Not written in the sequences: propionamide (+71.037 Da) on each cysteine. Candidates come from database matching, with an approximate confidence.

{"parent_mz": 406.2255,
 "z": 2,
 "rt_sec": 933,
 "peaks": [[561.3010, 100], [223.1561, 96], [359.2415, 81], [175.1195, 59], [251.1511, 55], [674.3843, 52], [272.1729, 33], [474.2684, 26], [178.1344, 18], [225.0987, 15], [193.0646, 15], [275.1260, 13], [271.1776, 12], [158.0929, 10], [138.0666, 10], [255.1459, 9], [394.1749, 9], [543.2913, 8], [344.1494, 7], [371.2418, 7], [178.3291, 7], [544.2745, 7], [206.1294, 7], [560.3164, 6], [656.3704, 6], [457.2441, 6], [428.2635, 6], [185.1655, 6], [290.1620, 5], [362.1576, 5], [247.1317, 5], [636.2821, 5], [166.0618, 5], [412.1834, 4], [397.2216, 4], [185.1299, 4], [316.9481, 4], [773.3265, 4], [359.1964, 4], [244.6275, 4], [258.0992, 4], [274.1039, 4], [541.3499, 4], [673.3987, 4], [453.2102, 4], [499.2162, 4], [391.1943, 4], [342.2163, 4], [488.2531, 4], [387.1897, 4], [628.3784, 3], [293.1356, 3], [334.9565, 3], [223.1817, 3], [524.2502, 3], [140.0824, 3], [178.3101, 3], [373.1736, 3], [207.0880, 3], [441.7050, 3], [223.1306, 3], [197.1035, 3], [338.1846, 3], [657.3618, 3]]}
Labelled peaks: y1 +R at 175.12; y3 +AL at 359.24; y4 +N[Deamidated] at 474.27; y5 +S at 561.30; y6 +L at 674.38; b2 +HL at 251.15; b3 +S at 338.18; b4 +N[Deamidated] at 453.21; b5 +A at 524.25; y1-NH3 at 158.09; y2-NH3 at 271.18; y3-NH3 at 342.22; y4-NH3 at 457.24; y5-H2O at 543.29; y5-NH3 at 544.27; y6-H2O at 656.37; y6-NH3 at 657.36; a2 at 223.16; prec-H2O++ at 397.22; AL internal at 185.13; SN[Deamidated]A internal at 274.10; LSN[Deamidated]A internal at 387.19
Possible sequences:
* HLSN[Deamidated]ALR - 0.99
Mods: deamidation on N4; Calculated monoisotopic mass: 810.4348 Da; Precursor mass error: +2.0 ppm; Bond coverage: 6 of 6; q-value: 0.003; Measured neutral mass: 810.436 Da

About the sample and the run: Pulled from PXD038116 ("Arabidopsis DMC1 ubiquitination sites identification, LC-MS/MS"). Experimental condition: organism: Arabidopsis thaliana; material: recombinant DMC1 protein purified from Escherichia coli; treatment: in vitro ubiquitination assay. The proteins were cleaved with trypsin. These spectra were measured on Orbitrap Fusion Lumos.